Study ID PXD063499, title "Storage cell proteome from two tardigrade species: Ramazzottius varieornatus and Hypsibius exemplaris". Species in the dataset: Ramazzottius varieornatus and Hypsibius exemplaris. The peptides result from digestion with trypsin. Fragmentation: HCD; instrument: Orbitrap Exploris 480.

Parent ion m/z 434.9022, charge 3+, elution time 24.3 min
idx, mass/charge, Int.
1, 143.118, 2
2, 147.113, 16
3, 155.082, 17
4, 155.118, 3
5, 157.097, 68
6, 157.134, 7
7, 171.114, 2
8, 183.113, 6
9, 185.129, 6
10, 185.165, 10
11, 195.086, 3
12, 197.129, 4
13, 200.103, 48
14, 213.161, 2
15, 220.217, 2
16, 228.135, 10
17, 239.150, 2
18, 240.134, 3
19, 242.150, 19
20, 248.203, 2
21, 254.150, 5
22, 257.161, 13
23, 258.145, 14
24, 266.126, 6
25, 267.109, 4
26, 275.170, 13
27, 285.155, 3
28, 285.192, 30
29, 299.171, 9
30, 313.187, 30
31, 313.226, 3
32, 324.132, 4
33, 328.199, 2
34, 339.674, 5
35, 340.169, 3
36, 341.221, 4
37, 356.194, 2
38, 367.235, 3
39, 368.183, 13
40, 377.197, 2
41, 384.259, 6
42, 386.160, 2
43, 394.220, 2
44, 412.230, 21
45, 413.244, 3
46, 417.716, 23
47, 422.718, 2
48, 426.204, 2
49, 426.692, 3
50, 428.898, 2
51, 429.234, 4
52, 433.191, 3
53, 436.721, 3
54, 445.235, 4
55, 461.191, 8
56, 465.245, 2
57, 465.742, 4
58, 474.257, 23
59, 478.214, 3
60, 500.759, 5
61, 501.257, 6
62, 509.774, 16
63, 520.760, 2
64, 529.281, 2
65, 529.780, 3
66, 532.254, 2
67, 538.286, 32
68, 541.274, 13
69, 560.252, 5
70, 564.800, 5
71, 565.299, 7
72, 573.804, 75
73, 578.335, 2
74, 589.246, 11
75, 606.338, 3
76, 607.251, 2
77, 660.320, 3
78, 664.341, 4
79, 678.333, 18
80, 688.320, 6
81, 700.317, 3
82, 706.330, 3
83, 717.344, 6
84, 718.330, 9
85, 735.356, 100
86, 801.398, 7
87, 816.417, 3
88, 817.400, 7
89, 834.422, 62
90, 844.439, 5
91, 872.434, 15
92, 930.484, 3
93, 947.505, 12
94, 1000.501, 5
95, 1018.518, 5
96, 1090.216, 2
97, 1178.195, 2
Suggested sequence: GVAGALVGHEHQK
Match probability: 99%
PTMs: none
Chemical formula: C56H91N19O17
Precursor error: +0.6 ppm
Cleavages seen: 11 of 12
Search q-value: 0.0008
Protein: Glycine zipper domain-containing protein (RvY_13337-1, A0A1D1VW31)
Position in protein: 218-230
Termini: one end was not made by the enzyme
Residues the ladder does not order: G1-V2
Identified fragments: 143.118 -> int VA-CO, 147.113 -> y1, 157.097 -> b2, 157.134 -> int AL-CO, 171.114 -> int VA, 185.129 -> int AL, 185.165 -> int LV-CO, 195.086 -> int GH, 200.103 -> int AGA, 213.161 -> int LV, 228.135 -> b3, 242.150 -> int GAL, 257.161 -> y2-H2O, 258.145 -> y2-NH3, 266.126 -> int HQ, 267.109 -> int HE, 275.170 -> y2, 285.155 -> b4, 299.171 -> int VAGA, 313.187 -> int AGAL, 324.132 -> int GHE, 328.199 -> a5, 339.674 -> y5^2, 341.221 -> int GALV, 356.194 -> b5, 368.183 -> y6^2, 394.220 -> y3-H2O, 412.230 -> y3, 417.716 -> y7^2, 428.898 -> prec-H2O^3, 461.191 -> int GHEH, 465.742 -> y8-NH3^2, 474.257 -> y8^2, 501.257 -> y9-NH3^2, 509.774 -> y9^2, 529.281 -> y10-H2O^2, 529.780 -> y10-H2O^2 isotope, 538.286 -> y10^2, 541.274 -> y4, 564.800 -> y11-H2O^2, 573.804 -> y11^2, 660.320 -> y5-H2O, 678.333 -> y5, 717.344 -> y6-H2O, 718.330 -> y6-NH3, 735.356 -> y6, 816.417 -> y7-H2O, 817.400 -> y7-NH3, 834.422 -> y7, 930.484 -> y8-NH3, 947.505 -> y8